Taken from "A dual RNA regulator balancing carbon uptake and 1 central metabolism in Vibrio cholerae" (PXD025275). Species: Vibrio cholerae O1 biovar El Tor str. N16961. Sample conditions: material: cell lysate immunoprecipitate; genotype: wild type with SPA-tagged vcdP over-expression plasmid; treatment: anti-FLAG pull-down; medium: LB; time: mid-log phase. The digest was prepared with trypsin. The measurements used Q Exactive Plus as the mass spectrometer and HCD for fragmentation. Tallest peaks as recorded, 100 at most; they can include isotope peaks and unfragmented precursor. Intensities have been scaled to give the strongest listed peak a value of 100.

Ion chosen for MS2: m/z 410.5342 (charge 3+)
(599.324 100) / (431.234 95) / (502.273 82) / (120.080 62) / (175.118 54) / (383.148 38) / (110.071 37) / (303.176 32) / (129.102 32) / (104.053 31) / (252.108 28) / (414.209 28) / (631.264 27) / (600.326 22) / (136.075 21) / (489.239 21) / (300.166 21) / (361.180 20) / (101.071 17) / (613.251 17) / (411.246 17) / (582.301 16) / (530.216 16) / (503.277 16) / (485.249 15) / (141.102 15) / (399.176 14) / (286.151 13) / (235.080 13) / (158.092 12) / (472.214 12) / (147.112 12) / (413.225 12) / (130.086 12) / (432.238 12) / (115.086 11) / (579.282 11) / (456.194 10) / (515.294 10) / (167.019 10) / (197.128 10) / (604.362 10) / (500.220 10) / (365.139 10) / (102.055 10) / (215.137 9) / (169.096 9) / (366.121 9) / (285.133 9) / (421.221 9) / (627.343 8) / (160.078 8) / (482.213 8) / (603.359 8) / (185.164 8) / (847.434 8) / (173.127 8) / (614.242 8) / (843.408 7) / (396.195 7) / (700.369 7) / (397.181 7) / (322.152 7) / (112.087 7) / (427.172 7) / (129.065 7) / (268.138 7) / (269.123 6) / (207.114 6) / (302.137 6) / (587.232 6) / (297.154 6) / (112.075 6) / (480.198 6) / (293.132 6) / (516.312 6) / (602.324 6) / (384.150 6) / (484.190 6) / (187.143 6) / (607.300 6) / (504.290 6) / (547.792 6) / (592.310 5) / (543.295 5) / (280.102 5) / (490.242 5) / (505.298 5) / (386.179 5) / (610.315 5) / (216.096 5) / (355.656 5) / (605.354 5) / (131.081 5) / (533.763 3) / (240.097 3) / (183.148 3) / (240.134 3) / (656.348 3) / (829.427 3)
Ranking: {"MNHFTPAQQR": "secure, 99%"}
Mods: none | Calculated mass: 1228.5771 Da | Mass error: +3.0 ppm | Share of listed intensity explained: 65% | Backbone bonds with an ion: 7 of 9 | Species: Vibrio cholerae | Neutral mass: 1228.581 Da | Stretches of unproven order: M1-H3
Fragment ions: 101.071 -> imm. Q; 104.053 -> imm. M; 110.071 -> imm. H; 112.087 -> imm. R-17; 120.080 -> imm. F; 141.102 -> int. PA-28; 158.092 -> y1-17; 169.096 -> int. PA; 175.118 -> y1; 252.108 -> int. NH; 285.133 -> int. HF; 286.151 -> y2-17; 297.154 -> int. PAQ; 300.166 -> y5^2; 303.176 -> y2; 355.656 -> b6-18^2; 365.139 -> b3-18; 366.121 -> b3-17; 383.148 -> b3; 384.150 -> b3 M+1; 386.179 -> int. HFT; 399.176 -> int. NHF; 413.225 -> y3-18; 414.209 -> y3-17; 431.234 -> y3; 432.238 -> y3 M+1; 485.249 -> y4-17; 500.220 -> int. NHFT; 502.273 -> y4; 503.277 -> y4 M+1; 530.216 -> b4; 582.301 -> y5-17; 599.324 -> y5; 600.326 -> y5 M+1; 613.251 -> b5-18; 614.242 -> b5-17; 631.264 -> b5; 700.369 -> y6; 829.427 -> y7-18; 847.434 -> y7